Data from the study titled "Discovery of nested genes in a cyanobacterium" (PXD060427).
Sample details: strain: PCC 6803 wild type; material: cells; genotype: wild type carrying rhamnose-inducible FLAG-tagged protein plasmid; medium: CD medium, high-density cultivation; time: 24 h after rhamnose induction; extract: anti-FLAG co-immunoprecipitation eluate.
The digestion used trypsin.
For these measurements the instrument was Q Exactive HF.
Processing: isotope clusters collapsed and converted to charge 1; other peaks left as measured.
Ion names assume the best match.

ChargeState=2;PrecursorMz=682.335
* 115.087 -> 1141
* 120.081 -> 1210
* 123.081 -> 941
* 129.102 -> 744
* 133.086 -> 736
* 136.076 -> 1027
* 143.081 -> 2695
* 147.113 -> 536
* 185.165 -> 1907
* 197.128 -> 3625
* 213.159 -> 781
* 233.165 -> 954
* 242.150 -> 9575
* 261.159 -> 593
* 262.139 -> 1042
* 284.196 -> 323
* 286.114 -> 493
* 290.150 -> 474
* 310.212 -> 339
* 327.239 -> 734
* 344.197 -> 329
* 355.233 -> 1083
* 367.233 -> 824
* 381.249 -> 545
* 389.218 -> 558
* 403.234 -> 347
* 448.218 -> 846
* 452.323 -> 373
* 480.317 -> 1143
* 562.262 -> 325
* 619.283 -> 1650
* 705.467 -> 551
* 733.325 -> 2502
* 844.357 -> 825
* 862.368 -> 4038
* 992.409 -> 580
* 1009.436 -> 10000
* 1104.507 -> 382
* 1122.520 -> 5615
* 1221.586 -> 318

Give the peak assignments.
| m/z | ion |
|---|---|
| 115.087 | a2 |
| 120.081 | immonium F |
| 129.102 | y1-H2O |
| 143.081 | b2 |
| 147.113 | y1 |
| 185.165 | internal VL-CO |
| 213.159 | internal VL |
| 233.165 | internal LF-CO |
| 242.150 | b3 |
| 261.159 | internal LF |
| 262.139 | y2 |
| 284.196 | internal AVL |
| 286.114 | internal NGN |
| 327.239 | a4 |
| 355.233 | b4 |
| 448.218 | y3 |
| 562.262 | y4 |
| 619.283 | y5 |
| 733.325 | y6 |
| 844.357 | y7-H2O |
| 862.368 | y7 |
| 992.409 | y8-NH3 |
| 1009.436 | y8 |
| 1104.507 | y9-H2O |
| 1122.520 | y9 |
| 1221.586 | y10 |

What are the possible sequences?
{"AAVLFENGNWDK": "confident"}

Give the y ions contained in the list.
y1, y2, y3, y4, y5, y6, y7, y8, y9 and y10.

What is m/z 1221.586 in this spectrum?
Peak at m/z 1221.586, assigned y10: the last 10 residues (VLFENGNWDK), charge 1+.

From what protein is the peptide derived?
Ssl0352 protein (ssl0352, P74795), residues 32 to 43.

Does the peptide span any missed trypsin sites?
No site was missed.